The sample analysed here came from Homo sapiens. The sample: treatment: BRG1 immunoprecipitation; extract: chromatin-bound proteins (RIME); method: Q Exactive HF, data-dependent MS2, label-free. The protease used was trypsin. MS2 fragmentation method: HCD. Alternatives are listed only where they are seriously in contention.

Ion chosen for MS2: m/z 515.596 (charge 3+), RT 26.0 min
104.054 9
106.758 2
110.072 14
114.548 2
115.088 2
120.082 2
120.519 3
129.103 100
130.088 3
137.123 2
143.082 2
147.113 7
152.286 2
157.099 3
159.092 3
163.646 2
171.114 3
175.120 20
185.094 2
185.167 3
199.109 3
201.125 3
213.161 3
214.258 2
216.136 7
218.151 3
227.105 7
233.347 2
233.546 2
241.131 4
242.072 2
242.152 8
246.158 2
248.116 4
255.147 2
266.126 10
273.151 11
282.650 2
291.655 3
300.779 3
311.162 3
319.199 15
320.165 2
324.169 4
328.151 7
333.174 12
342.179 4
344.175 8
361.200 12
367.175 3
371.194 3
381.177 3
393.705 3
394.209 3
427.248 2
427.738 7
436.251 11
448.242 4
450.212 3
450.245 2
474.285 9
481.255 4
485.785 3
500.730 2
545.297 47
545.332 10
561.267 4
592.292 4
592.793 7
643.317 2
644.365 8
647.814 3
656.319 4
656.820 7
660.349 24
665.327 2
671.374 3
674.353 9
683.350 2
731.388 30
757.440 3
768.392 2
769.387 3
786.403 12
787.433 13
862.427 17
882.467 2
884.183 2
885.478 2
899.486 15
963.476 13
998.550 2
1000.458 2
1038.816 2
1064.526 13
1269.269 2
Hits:
1. SKGAHTTMADALWR	99%
Mods: none | Calculated mass: 1543.7565 Da | Matched intensity: 38% | Bonds covered: 10 of 13 | From protein: Protein polybromo-1 (PBRM1, Q86U86) | Protein's organism: Homo sapiens | Neutral mass: 1543.766 Da | Order not shown by the fragments: S1-K2, G3-H5
Fragment assignments: 104.054: Imm-M, 110.072: Imm-H, 159.092: Imm-W, 175.120: y1, 199.109: b2-NH3, 216.136: b2, 241.131: b5^2+, 255.147: b3-H2O, 266.126: int. GAH, 282.650: b6-H2O^2+, 291.655: b6^2+, 333.174: b7-H2O^2+, 342.179: b7^2+, 344.175: y2-NH3, 361.200: y2, 367.175: int. GAHT, 371.194: int. ADAL, 474.285: y3, 481.255: b5, 500.730: b10^2+, 592.292: y10-H2O^2+, 592.793: b12^2+, 643.317: y5-NH3, 656.319: y12-H2O^2+, 660.349: y5, 665.327: y12^2+, 683.350: b7, 731.388: y6, 862.427: y7, 963.476: y8, 1000.458: b10, 1064.526: y9
Further peaks fit a co-eluting peptide: KGKELDDLVPETAK (3+), giving 147.113: y1, 218.151: y2, 319.199: y3, 448.242: y4, 545.297: y5, 644.365: y6, 671.374: b6, 786.403: b7, 899.486: b8